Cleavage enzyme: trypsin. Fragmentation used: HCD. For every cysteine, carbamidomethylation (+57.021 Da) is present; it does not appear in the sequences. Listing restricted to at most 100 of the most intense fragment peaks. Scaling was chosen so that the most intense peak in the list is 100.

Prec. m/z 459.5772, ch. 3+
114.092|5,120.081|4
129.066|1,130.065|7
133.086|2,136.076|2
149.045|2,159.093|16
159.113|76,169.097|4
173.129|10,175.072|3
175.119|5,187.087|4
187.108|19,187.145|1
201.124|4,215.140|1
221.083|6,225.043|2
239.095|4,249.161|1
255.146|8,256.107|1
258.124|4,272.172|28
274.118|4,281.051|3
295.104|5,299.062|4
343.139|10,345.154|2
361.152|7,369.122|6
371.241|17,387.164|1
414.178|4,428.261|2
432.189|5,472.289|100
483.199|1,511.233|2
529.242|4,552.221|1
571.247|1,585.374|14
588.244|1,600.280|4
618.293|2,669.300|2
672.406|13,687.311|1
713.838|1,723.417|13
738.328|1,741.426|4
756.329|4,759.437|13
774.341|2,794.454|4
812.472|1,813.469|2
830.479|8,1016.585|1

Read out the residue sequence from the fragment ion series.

The precursor, m/z 459.5772 with charge state 3+, has neutral mass 1375.710 Da.

y ions read from the C-terminal end; the starting point is water plus a proton (19.018):
y1 175.119: +156.101 = R
y2 272.172: +97.053 = P
y3 371.241: +99.069 = V
y4 472.289: +101.048 = T
y5 585.374: +113.085 = L/I
y6 672.406: +87.032 = S
y7 759.437: +87.031 = S
y8 830.479: +71.042 = A
The whole peptide (MH+) lies 546.24 above the last y ion, matching an unassigned stretch

For the b series, read from the N-terminus and start from a proton (1.007):
b2 187.108: +186.101 = a mass that would fit S + V
b 618.293: +431.185 = an unassigned stretch

Given the precursor mass, the b ion at 187.108 and the y ion at 830.479 break bonds that are 360.14 apart: an unassigned stretch

These singly charged ions give only part of the sequence: [gap 186.101][gap 360.14]ASSLTVPR. Each L may be isoleucine.

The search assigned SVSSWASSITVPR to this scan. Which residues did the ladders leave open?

SV weighs 186.100, for the gap of 186.101.
SSW weighs 360.143, for the gap of 360.14.
Total: 1375.710 Da calculated, 1375.710 Da from the precursor.

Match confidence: confident
Assigned peaks: 175.119 is y1 | 272.172 is y2 | 371.241 is y3 | 472.289 is y4 | 585.374 is y5 | 672.406 is y6 | 759.437 is y7 | 830.479 is y8 | 187.108 is b2 | 618.293 is b6 | 255.146 is y2-NH3 | 741.426 is y7-H2O | 812.472 is y8-H2O | 169.097 is b2-H2O | 529.242 is b5-H2O | 600.280 is b6-H2O | 687.311 is b7-H2O | 774.341 is b8-H2O | 159.113 is a2 | 173.129 is internal SI-CO | 175.072 is internal SS | 187.145 is internal IT-CO | 201.124 is internal SI | 215.140 is internal IT | 256.107 is internal SW-H2O | 258.124 is internal WA | 274.118 is internal SW | 343.139 is internal SSW-H2O | 345.154 is internal SWA | 361.152 is internal SSW | 432.189 is internal SSWA | 159.093 is imm(W)